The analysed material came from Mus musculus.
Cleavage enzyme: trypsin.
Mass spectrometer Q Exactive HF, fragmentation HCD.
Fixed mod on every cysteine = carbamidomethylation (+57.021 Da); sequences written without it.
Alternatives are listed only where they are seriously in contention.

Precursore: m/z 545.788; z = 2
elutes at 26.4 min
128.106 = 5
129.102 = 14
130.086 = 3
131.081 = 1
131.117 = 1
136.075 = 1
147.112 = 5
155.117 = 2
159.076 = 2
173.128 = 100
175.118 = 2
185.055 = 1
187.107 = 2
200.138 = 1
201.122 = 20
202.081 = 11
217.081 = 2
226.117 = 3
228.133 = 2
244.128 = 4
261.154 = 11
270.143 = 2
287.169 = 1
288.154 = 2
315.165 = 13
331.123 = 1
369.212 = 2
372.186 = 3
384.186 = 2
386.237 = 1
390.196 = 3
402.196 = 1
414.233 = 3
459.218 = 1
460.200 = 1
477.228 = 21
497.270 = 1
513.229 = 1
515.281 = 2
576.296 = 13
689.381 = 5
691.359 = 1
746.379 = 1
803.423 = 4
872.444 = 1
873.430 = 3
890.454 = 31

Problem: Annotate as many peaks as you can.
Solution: y(1) +K (147.112), y(2) +N (261.154), y(3) +E (390.196), y(4) +S (477.228), y(5) +V (576.296), y(6) +L (689.381), y(7) +N (803.423), y(8) +S (890.454), b(2) +TV (201.122), b(3) +S (288.154), b(4) +N (402.196), b(5) +L (515.281), y(1)-18 (129.102), y(1)-17 (130.086), y(2)-17 (244.128), y(3)-18 (372.186), y(4)-18 (459.218), y(4)-17 (460.200), y(8)-18 (872.444), y(8)-17 (873.430), b(3)-18 (270.143), b(4)-18 (384.186), b(5)-18 (497.270), a(2) (173.128), int. VS (187.107), int. NL-28 (200.138), int. SN (202.081), int. SE (217.081), int. NL (228.133), int. SNL (315.165), int. SEN (331.123), int. VSNL (414.233)

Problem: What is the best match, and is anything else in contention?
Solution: TVSNLVSENK
P(correct): 0.99

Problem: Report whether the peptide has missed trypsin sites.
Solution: It has none.

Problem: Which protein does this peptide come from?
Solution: Nebulin (Neb, A0A571BF58), residues 6401 to 6410.

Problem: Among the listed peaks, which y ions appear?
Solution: y1, y2, y3, y4, y5, y6, y7 and y8.

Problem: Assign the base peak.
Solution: m/z: 173.128 | Ion: a(2) | Description: the first 2 residues (TV), charge 1+, minus CO